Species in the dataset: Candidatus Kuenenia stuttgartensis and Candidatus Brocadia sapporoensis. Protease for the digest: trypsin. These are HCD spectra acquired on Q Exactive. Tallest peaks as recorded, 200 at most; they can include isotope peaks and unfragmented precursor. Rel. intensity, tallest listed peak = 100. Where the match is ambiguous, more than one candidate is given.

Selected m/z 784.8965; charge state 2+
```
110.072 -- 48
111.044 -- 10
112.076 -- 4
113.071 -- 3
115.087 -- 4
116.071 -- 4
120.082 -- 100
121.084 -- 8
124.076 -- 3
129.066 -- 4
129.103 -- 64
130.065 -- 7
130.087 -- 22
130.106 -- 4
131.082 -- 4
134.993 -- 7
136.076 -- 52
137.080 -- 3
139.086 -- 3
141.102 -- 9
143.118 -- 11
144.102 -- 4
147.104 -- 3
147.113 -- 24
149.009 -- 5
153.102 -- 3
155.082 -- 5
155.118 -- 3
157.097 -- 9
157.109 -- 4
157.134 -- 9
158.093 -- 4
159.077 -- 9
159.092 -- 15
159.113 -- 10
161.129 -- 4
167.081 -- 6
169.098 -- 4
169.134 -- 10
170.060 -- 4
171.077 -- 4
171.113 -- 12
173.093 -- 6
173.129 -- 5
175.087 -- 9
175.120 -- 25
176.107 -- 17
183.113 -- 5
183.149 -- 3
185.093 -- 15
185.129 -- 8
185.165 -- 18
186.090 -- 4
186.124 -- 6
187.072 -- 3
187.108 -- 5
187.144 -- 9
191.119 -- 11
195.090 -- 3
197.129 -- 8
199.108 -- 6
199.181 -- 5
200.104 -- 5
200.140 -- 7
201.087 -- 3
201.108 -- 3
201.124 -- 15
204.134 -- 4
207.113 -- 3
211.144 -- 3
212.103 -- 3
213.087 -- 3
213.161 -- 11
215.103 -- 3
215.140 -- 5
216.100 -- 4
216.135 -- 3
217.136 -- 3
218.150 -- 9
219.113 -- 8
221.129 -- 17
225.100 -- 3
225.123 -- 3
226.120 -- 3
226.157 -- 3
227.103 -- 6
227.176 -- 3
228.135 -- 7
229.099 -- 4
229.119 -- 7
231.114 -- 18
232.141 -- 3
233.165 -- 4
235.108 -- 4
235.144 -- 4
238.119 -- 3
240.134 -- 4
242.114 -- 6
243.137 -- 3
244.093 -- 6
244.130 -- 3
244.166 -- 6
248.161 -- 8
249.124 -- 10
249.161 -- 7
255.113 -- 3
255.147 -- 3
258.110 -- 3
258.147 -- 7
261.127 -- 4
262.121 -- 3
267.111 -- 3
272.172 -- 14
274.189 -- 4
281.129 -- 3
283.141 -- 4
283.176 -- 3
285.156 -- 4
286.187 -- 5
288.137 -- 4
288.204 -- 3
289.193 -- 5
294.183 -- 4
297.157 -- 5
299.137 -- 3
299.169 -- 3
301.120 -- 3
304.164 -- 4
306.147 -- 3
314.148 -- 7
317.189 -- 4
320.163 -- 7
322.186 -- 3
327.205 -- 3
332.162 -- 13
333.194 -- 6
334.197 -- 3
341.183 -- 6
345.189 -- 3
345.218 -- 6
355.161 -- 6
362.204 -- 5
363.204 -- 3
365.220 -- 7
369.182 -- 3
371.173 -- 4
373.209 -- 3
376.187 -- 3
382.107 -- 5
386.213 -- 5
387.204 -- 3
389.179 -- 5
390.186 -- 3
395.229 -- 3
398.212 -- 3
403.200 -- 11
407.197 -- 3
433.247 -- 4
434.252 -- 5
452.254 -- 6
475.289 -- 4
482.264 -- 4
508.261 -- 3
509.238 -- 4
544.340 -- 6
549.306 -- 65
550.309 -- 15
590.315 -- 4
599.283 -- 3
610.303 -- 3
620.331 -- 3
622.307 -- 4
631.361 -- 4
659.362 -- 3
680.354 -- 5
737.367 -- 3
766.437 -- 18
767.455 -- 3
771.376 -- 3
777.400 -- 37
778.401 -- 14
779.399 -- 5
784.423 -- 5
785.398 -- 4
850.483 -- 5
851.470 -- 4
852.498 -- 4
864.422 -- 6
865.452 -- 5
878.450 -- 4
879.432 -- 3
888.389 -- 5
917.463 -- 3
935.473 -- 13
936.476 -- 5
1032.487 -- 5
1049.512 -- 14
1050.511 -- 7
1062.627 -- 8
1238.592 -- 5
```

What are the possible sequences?
FTTGLNGTPMPSFAK
Chance of being right: 0.99
Other contenders: none

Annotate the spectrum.
120.082: immonium F; 121.084: immonium F M+1; 129.103: y1-H2O; 130.087: y1-NH3; 130.106: y1-H2O M+1; 147.113: y1; 200.140: y2-H2O; 201.124: y2-NH3; 218.150: y2; 221.129: a2; 231.114: b2-H2O; 249.124: b2; 285.156: int. GLN; 288.137: int. SFA-H2O; 306.147: int. SFA; 332.162: b3-H2O; 365.220: y3; 373.209: int. TTGL; 389.179: b4-H2O; 403.200: int. PSFA; 407.197: b4; 452.254: y4; 549.306: y5; 550.309: y5 M+1; 680.354: y6; 777.400: y7; 778.401: y7 M+1; 779.399: y7 M+2; 878.450: y8; 917.463: y9-H2O; 935.473: y9; 936.476: y9 M+1; 1032.487: y10-NH3; 1049.512: y10; 1050.511: y10 M+1

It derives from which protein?
C-type diheme-containing protein (KsCSTR_49500, Q1PVE1, Kuenenia stuttgartiensis), residues 221 to 235 (shared; other genes: 1).

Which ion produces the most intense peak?
m/z 120.082 is due to immonium F, that is, the immonium ion of phenylalanine.

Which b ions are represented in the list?
b2 and b4.